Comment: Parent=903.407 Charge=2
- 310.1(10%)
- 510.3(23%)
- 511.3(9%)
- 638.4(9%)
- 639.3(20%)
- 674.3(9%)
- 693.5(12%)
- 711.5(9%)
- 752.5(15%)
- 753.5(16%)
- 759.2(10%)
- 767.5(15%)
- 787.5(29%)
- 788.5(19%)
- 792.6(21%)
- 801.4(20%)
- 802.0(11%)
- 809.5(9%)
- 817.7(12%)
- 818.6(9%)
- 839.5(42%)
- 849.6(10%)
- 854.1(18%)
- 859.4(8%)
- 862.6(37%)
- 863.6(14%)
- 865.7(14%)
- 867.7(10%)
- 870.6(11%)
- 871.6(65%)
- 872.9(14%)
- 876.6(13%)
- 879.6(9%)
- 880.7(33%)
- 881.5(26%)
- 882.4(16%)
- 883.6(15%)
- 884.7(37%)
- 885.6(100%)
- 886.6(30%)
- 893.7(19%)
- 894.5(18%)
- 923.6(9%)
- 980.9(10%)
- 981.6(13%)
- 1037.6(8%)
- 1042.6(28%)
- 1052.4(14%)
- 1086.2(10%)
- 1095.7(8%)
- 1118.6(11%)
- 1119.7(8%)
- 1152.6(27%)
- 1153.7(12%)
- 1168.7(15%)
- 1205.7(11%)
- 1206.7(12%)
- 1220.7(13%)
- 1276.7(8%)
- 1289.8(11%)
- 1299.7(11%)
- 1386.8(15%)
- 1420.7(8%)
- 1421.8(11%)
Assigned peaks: 310.1 (y2), 510.3 (y4), 511.3 (y4 iso1), 639.3 (y5), 711.5 (b7), 752.5 (y6), 862.6 (y7-H2O), 863.6 (y7-H2O iso1), 880.7 (y7), 1095.7 (y9), 1152.6 (y10), 1153.7 (y10 iso1), 1299.7 (y11), 1386.8 (y12)
Assignment: GM[Oxidation]TNSM[Oxidation]GSQQLESLYK (99%)
Elemental formula: C73H120N20O29S2; Calculated monoisotopic mass: 1804.7972 Da; Share of listed intensity explained: 22%; Backbone bonds with an ion: 9 of 15; Taxon: Butyrivibrio fibrisolvens; Residues whose order the peaks leave open: G1-N4, S8-Q9, S13-L14, Y15-K16

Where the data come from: Conditions of this sample: medium: YCFA medium. The digesting enzyme was trypsin. Peptides were fragmented with CID. Fragment tolerance: 0.5 m/z.